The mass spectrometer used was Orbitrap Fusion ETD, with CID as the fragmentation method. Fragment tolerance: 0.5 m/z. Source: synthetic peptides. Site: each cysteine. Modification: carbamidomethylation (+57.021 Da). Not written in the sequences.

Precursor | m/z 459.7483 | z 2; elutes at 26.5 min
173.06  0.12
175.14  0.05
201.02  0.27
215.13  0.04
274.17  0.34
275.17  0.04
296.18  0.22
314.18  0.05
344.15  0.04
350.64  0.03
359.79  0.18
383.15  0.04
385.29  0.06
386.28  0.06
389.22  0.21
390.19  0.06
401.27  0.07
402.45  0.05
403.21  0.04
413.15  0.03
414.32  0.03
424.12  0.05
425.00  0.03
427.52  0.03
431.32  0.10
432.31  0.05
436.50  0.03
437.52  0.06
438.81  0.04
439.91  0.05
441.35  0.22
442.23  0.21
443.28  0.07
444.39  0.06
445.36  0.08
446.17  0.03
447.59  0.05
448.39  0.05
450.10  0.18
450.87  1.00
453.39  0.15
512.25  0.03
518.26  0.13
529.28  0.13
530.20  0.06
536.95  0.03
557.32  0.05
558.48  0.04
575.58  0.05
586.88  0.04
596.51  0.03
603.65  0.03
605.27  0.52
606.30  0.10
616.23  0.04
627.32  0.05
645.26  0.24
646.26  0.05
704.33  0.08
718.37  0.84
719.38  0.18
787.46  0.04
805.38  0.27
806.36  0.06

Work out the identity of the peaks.
  175.14 y1 +R
  274.17 y2 +V
  389.22 y3 +D
  518.26 y4 +E
  605.27 y5 +S
  718.37 y6 +L
  359.79 y6++
  805.38 y7 +S
  201.02 b2 +IS
  314.18 b3 +L
  401.27 b4 +S
  645.26 b6 +ED
  787.46 y7-H2O
  296.18 b3-H2O
  383.15 b4-H2O
  512.25 b5-H2O
  627.32 b6-H2O
  173.06 a2
  450.87 parent-H2O++
  390.19 y3 isotope
  606.30 y5 isotope
  646.26 b6 isotope
  719.38 y6 isotope
  806.36 y7 isotope

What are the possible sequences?
ISLSEDVR (prob. 0.99)

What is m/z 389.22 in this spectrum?
Ion: y3. m/z: 389.22. Corresponds to the last 3 residues (DVR), charge 1+.

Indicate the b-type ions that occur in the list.
b2, b3, b4 and b6.

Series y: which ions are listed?
y1, y2, y3, y4, y5, y6 and y7.